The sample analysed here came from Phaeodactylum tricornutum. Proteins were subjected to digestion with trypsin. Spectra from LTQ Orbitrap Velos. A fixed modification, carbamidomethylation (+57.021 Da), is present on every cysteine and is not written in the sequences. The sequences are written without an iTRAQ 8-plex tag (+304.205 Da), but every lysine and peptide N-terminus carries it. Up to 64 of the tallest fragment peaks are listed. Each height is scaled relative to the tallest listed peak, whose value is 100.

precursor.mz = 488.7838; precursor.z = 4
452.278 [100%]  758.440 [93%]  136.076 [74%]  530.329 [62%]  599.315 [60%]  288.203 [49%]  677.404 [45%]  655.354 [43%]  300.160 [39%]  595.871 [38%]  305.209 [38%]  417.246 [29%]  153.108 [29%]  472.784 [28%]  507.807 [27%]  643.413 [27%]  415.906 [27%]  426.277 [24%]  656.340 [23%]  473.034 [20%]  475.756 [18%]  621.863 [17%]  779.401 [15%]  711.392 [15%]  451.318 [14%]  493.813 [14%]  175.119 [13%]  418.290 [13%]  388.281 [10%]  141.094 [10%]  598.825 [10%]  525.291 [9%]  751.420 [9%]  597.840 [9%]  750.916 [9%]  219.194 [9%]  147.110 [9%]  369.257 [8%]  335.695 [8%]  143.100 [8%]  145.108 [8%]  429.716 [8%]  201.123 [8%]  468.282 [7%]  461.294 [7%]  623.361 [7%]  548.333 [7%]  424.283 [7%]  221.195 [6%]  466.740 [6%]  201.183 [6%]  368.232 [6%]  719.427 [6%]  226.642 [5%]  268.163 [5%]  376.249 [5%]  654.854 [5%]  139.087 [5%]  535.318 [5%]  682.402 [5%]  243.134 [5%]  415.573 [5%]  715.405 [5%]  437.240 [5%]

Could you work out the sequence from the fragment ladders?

The precursor at m/z 488.7838, charge 4+, has a neutral mass of 1951.106 Da.

y ions: C-terminus first, starting mass water plus a proton (19.018):
y1 175.119: +156.101 = R
y2 288.203: +113.084 = L/I
y3 417.246: +129.043 = E
y4 530.329: +113.083 = L/I
y5 643.413: +113.084 = L/I
y6 758.440: +115.027 = D
Whole peptide (MH+) minus the last y ion: 1193.67 = an unread stretch

The b ladder begins at 1.007 (a proton) and is read from the N-terminus:
b1 452.278: +451.271 = F with the terminal +304.21
b2 599.315: +147.037 = M(+15.99)

b 599.315 plus y 758.440 differs from the neutral mass plus two protons by 595.37 = possibly K(+304.21) + Y (order not shown)

So far the sequence reads FM(ox)<gap 595.37>DLLELR, with masses in place of the unread parts. Each L may be isoleucine.

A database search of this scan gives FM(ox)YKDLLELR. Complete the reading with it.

595.37 = YK(itraq8) (calculated 595.364)
The whole peptide comes to 1951.106 Da, against 1951.106 measured.

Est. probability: 0.99
Peak identities: imm Y 136.076 | y1 175.119 | int(LE) 243.134 | y2 288.203 | y3 417.246 | a1 424.283 | b1 452.278 | prec-CH4SO++++ 472.784 | prec-CH4SO++++ 13C 473.034 | y4 530.329 | b2-CH4SO 535.318 | int(KD) 548.333 | y7++ 595.871 | b4++ 597.840 | b2 599.315 | y5 643.413 | b5++ 655.354 | y8++ 677.404 | int(YKD) 711.392 | y9++ 750.916 | y9++ 13C 751.420 | y6 758.440